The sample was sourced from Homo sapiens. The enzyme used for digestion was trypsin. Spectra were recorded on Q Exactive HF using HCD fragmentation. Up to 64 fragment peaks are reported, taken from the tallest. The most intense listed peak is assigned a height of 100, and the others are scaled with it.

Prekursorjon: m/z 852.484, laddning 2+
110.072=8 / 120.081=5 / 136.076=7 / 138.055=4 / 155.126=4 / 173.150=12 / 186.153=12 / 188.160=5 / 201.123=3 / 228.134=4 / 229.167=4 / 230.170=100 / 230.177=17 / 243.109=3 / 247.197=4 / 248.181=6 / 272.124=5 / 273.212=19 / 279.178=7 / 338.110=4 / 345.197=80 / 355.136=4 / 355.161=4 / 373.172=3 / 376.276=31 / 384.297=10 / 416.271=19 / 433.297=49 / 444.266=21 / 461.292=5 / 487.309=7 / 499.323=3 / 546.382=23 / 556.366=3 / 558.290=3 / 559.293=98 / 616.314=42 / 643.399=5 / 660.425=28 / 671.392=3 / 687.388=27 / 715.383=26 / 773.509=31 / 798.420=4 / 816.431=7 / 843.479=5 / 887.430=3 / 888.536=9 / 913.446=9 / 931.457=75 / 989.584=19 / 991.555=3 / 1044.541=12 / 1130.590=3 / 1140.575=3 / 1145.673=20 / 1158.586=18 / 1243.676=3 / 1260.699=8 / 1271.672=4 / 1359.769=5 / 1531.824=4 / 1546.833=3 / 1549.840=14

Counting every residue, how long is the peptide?
12 amino acid residues.

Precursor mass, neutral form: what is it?
1702.953 Da, from (m/z − 1.00728) × 2.

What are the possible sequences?
1) [+229.1629]-DVDGVTDINLGK[+229.1629] (0.99)

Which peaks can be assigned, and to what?
376.28,y1
433.30,y2
546.38,y3
660.43,y4
773.51,y5
888.54,y6
989.58,y7
1145.67,y9
1260.70,y10
1359.77,y11
345.20,b1
444.27,b2
559.29,b3
616.31,b4
715.38,b5
816.43,b6
931.46,b7
1044.54,b8
1158.59,b9
1271.67,b10
643.40,y4-NH3
1243.68,y10-NH3
798.42,b6-H2O
913.45,b7-H2O
1140.58,b9-H2O
416.27,a2
687.39,a5
1130.59,a9
843.48,p-H2O 2+
201.12,int. VT
228.13,int. IN
272.12,int. VDG
373.17,int. DGVT
230.17,whole tag